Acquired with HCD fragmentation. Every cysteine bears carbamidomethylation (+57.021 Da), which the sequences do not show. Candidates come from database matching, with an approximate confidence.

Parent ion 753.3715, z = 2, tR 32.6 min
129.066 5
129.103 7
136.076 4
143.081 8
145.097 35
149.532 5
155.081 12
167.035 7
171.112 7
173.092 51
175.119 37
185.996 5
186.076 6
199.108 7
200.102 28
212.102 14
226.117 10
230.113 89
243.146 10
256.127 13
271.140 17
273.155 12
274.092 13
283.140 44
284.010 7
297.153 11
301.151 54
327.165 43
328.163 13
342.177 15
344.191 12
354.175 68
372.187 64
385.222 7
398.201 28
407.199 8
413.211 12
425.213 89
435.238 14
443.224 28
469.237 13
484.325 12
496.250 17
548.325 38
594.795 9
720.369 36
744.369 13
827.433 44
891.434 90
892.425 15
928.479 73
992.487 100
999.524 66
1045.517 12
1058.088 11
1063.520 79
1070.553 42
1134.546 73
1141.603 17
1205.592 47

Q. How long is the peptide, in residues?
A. It contains 16 residues.

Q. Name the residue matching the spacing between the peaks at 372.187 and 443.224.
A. The residue matching the gap of 71.037 is alanine (A), residue mass 71.037.

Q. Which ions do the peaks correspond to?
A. 175.12 (y1) | 435.24 (y3) | 548.33 (y4) | 720.37 (y6) | 891.43 (y8) | 992.49 (y9) | 1063.52 (y10) | 1134.55 (y11) | 1205.59 (y12) | 173.09 (b2) | 230.11 (b3) | 301.15 (b4) | 372.19 (b5) | 443.22 (b6) | 484.33 (y4-CH4SO) | 827.43 (y8-CH4SO) | 928.48 (y9-CH4SO) | 999.52 (y10-CH4SO) | 1045.52 (y10-H2O) | 1070.55 (y11-CH4SO) | 1141.60 (y12-CH4SO) | 155.08 (b2-H2O) | 212.10 (b3-H2O) | 283.14 (b4-H2O) | 354.18 (b5-H2O) | 425.21 (b6-H2O) | 496.25 (b7-H2O) | 145.10 (a2) | 273.16 (a4) | 344.19 (a5) | 744.37 (parent-H2O²⁺) | 129.07 (internal-AG) | 143.08 (internal-AA) | 200.10 (internal-AGA) | 271.14 (internal-AGAA)

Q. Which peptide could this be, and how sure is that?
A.
1) TAGAAAATGNGDILM[+15.9949]R | 0.99